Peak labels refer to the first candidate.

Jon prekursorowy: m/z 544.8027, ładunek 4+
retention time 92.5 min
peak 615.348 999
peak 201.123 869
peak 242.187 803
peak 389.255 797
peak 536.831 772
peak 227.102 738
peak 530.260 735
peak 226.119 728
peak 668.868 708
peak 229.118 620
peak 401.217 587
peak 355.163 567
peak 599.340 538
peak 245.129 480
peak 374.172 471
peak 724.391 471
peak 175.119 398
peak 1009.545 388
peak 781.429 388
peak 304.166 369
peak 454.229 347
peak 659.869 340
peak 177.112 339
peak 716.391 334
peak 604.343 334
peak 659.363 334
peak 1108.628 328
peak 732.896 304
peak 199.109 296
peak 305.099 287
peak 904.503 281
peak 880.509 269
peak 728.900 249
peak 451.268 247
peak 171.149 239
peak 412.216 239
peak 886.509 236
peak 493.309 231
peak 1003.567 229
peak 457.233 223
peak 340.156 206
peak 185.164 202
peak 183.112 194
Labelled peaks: y7 (880.51), y8 (1009.55), y9 (1108.63), y10(2+) (604.34), y11(2+) (668.87), y12(2+) (732.90), y13(2+) (781.43), b2 (242.19), b3 (389.26), b5 (615.35), y2-18 (201.12), y11-18(2+) (659.87), y12-17(2+) (724.39), b7-17(2+) (412.22), internal-FPE (374.17), internal-PQEV (454.23)
Proposed peptide: LKFPEPQEVVEELKKYLS - confident, 99%
Elemental formula: C102H162N22O30 | Share of listed intensity explained: 43% | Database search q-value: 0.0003 | Species: Mus musculus | Stretches of unproven order: L1-K2, P4-E5, E12-S18

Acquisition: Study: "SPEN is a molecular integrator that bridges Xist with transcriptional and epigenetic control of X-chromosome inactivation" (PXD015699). Source species: Mus musculus. Digest: trypsin. Precursors were fragmented using HCD; instrument: Q Exactive HF-X.